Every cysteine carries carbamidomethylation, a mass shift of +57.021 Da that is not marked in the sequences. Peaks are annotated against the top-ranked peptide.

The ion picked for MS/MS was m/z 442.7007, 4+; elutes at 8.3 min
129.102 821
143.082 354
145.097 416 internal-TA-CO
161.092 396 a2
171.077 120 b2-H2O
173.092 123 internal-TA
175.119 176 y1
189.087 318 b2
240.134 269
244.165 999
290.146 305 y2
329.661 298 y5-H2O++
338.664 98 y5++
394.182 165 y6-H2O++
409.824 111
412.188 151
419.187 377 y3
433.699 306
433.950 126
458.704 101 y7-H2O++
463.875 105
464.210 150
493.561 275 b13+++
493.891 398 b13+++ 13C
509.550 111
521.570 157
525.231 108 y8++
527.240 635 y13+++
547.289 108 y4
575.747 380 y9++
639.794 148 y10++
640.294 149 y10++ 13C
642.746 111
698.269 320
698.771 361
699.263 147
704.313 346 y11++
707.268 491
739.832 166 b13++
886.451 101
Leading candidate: STTAEKTDEEEKEDR (90%)
Modifications: none; Molecular formula: C69H114N20O34; Error: -3.9 ppm; Cleavages seen: 10 of 14; Source protein: ATP-dependent RNA helicase DDX19A (DDX19A, Q9NUU7); Organism: Homo sapiens; Residues whose order the peaks leave open: S1-T2, T3-A4, D8-E10

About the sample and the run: The sample was taken from Homo sapiens. The sample: material: peripheral blood mononuclear cell nuclear extract; treatment: none (nuclear proteome); extract: nuclear extract, FASP digest; method: label-free, SAX fractionation; fraction: SAX pH 4. How were the ions fragmented? By HCD.